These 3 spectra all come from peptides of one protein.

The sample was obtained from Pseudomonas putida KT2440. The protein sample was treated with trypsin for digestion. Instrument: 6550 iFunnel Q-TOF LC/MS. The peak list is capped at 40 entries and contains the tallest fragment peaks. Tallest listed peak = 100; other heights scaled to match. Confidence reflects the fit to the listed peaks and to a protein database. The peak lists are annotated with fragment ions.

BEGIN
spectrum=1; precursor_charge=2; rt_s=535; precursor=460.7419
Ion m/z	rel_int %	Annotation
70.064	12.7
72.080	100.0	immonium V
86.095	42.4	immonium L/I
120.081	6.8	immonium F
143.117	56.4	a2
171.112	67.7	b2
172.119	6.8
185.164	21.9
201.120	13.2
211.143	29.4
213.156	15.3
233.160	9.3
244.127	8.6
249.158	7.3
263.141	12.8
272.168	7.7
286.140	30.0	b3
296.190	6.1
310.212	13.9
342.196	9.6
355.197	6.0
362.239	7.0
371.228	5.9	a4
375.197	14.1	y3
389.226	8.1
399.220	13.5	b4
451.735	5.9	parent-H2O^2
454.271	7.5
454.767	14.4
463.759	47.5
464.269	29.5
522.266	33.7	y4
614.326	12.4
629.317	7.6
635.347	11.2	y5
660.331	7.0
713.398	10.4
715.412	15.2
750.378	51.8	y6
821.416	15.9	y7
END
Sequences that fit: {"VADLFEAR": "99%"}

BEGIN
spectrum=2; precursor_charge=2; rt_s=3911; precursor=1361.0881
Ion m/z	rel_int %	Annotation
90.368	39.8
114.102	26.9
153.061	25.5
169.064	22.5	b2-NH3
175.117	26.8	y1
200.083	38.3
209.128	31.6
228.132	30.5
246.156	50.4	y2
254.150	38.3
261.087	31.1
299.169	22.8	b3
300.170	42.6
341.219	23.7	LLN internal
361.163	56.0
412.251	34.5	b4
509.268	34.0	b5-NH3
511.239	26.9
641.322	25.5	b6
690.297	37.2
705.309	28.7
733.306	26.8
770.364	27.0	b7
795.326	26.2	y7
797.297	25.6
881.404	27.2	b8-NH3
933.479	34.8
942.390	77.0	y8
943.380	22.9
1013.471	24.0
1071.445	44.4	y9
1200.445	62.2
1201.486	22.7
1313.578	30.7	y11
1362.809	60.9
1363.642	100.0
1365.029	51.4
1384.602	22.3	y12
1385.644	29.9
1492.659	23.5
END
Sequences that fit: {"GQLLNDEQYFEALEEFGDDFDAR": "99%"}

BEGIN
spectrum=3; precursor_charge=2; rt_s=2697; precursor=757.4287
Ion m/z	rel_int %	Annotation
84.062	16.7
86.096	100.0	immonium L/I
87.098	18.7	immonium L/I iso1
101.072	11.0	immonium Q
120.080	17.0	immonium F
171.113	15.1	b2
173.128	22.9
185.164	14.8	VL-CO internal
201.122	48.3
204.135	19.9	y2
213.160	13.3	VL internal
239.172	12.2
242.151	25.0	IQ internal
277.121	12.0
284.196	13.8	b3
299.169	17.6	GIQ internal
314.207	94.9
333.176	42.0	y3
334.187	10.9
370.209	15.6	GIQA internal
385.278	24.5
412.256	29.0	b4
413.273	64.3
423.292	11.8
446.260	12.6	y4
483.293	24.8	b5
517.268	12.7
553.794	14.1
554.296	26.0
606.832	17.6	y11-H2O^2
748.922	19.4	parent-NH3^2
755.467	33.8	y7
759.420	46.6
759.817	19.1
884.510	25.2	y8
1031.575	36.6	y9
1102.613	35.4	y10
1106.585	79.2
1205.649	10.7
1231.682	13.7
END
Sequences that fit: {"LGIQAFEPVLIEGK": "99%"}

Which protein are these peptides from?
DNA-directed RNA polymerase subunit beta' (rpoC, Q88QP1).

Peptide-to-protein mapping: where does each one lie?
GQLLNDEQYFEALEEFGDDFDAR (157-179), LGIQAFEPVLIEGK (432-445), VADLFEAR (1141-1148).

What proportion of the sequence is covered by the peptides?
45/1399 residues (3%).